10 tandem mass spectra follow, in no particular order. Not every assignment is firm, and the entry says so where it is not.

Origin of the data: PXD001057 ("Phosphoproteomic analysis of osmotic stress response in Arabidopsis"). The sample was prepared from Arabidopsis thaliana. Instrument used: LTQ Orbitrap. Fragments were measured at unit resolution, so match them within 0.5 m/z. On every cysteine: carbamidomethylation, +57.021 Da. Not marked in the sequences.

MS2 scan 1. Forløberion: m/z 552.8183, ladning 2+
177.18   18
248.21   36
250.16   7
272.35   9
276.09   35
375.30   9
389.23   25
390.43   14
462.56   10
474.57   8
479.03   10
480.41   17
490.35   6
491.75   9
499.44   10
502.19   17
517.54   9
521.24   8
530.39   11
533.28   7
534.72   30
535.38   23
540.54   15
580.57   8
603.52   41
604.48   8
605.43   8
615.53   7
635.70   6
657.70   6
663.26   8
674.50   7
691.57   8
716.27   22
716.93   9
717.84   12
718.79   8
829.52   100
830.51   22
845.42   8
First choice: GFALLLDN(deam)LK
Probability: 99%
PTMs: deamidation on N8; Error: -0.6 ppm
Fragment matches: 177.18 is a2; 248.21 is a3; 276.09 is b3; 375.30 is y3; 389.23 is b4; 490.35 is y4; 502.19 is b5; 603.52 is y5; 604.48 is y5 isotope; 615.53 is b6; 716.27 is y6; 829.52 is y7; 830.51 is y7 isotope; 845.42 is b8

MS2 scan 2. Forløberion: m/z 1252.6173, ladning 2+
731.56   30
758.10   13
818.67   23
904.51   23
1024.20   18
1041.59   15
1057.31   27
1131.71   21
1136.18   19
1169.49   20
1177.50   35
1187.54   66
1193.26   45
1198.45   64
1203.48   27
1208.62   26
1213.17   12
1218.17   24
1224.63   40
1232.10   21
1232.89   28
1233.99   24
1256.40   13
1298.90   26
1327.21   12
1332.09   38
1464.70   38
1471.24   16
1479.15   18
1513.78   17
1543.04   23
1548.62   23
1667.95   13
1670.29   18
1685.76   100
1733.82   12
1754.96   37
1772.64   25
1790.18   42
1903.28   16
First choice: no reliable match

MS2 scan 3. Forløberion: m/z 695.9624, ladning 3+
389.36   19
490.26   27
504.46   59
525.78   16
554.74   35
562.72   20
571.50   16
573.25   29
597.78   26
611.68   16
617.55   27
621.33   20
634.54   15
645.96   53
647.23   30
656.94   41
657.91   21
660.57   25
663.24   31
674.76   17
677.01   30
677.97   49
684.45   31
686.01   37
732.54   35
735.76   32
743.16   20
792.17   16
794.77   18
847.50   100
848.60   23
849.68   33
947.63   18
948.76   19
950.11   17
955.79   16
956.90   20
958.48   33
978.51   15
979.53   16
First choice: AVGS(ph)HCSLSEMDDLDLTR
Probability: 55%
Lower-ranked matches: AVGSHCS(ph)LSEMDDLDLTR [40%]
Positional isomers that this scan does not fully resolve.
Fragment matches (top candidate): 389.36 is y3; 504.46 is y4; 554.74 is y9 2+ or b10 2+; 571.50 is b11-H3PO4 2+; 597.78 is y10 2+; 617.55 is y5; 663.24 is precursor-H3PO4 3+; 677.97 is b12 2+; 732.54 is y6; 743.16 is b14-H3PO4 2+; 792.17 is b14 2+; 847.50 is y7; 848.60 is y7 isotope; 849.68 is b15 2+; 947.63 is b17-H2O 2+; 958.48 is y16 2+; 978.51 is y8; 979.53 is b9

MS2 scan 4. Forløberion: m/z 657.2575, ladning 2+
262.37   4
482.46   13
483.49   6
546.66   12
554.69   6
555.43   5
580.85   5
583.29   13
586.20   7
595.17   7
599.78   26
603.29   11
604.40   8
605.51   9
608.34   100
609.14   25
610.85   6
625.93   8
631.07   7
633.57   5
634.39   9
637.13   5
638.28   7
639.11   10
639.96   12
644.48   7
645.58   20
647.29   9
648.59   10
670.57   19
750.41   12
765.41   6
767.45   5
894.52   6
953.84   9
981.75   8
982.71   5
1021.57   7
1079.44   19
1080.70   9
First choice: SM(ox)S(ph)ELSTGYSR
Probability: 80%
Lower-ranked matches: SM(ox)SELS(ph)TGYSR [15%]
Positional isomers that this scan does not fully resolve.
Fragment matches (top candidate): 262.37 is y2; 482.46 is y4; 483.49 is y4 isotope; 583.29 is y5; 608.34 is precursor-H3PO4 2+; 633.57 is b6-H3PO4; 644.48 is b5; 648.59 is precursor-H2O 2+; 670.57 is y6; 765.41 is y7-H2O; 894.52 is y8-H2O; 981.75 is y9-H3PO4; 982.71 is y9-H3PO4 isotope; 1079.44 is y9

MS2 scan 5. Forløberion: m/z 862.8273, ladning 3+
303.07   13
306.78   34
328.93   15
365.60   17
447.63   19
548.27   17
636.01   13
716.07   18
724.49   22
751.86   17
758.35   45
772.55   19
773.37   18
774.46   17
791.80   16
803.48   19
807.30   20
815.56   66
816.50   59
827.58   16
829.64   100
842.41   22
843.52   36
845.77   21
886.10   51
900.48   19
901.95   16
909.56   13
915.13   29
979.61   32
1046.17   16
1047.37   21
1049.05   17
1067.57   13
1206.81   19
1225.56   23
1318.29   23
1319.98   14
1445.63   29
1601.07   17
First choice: unidentified

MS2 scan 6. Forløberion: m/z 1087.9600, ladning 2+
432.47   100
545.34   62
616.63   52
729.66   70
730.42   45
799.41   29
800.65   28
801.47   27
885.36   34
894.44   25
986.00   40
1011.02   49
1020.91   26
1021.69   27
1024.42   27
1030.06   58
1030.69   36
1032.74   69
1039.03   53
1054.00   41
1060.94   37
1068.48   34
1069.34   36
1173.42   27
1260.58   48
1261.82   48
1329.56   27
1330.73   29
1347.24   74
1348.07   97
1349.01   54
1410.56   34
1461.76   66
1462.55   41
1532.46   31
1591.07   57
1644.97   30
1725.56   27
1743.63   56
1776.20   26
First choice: SDSQSELS(ph)SGN(deam)SDALAIEQR
Probability: 25%
Lower-ranked matches: SDS(ph)QSELSSGN(deam)SDALAIEQR [20%]; SDSQS(ph)ELSSGN(deam)SDALAIEQR [15%]; S(ph)DSQ(deam)SELSSGNSDALAIEQR [15%]
Positional isomers that this scan does not fully resolve.
Fragment matches (top candidate): 432.47 is y3; 545.34 is y4; 616.63 is y5; 729.66 is y6; 894.44 is y17-H3PO4 2+; 1039.03 is precursor-H3PO4 2+; 1173.42 is b11; 1260.58 is b12; 1261.82 is y12; 1330.73 is y13-H3PO4; 1461.76 is b15-H3PO4

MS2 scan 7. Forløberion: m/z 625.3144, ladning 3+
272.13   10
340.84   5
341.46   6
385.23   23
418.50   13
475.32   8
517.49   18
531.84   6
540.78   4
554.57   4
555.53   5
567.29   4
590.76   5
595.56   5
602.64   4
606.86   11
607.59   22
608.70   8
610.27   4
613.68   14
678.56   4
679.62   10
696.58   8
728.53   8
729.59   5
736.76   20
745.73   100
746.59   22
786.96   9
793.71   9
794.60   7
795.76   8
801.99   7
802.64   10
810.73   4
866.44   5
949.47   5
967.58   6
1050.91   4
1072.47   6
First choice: N(deam)GVIPPDATTLNYVENR
Probability: 99%
PTMs: deamidation on N1; Error: -0.2 ppm
Fragment matches: 272.13 is b3; 340.84 is y5 2+; 385.23 is b4; 418.50 is y3; 475.32 is b10-H2O 2+; 517.49 is y4; 555.53 is y9 2+; 679.62 is b13 2+; 736.76 is y13-H2O 2+; 745.73 is y13 2+; 793.71 is b15 2+; 801.99 is y14 2+; 866.44 is b9; 967.58 is b10

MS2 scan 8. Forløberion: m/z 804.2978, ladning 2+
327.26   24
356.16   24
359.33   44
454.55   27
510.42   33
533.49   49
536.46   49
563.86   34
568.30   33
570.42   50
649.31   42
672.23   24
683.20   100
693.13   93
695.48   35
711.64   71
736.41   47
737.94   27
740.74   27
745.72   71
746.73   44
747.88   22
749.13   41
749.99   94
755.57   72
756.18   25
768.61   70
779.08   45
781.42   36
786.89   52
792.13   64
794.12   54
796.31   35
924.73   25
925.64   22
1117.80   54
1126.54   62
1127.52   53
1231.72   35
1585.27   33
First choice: no confident match

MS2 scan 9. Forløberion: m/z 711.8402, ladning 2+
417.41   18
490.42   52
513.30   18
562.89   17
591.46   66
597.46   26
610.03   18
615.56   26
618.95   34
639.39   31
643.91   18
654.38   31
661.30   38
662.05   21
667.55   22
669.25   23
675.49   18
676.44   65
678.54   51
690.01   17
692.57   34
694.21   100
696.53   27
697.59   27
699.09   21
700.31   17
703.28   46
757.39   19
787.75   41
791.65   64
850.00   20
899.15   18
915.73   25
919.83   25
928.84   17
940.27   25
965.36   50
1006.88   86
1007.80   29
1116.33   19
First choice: N(deam)ATESQSLTSIDR
Probability: 98%
PTMs: deamidation on N1; Error: +1.7 ppm
Fragment matches: 417.41 is b4; 490.42 is y4; 591.46 is y5; 610.03 is y11-H2O 2+; 618.95 is y11 2+; 654.38 is y12 2+; 703.28 is precursor-H2O 2+; 791.65 is y7; 1006.88 is y9; 1007.80 is y9 isotope

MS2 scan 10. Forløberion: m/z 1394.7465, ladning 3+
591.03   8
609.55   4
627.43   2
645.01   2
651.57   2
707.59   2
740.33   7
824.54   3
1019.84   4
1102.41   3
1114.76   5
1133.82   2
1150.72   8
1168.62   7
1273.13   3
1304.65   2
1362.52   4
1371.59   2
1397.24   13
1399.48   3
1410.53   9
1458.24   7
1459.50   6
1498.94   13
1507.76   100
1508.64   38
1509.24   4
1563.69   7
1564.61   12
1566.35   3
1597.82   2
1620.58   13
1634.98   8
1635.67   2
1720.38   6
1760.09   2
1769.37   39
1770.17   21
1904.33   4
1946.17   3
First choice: unidentified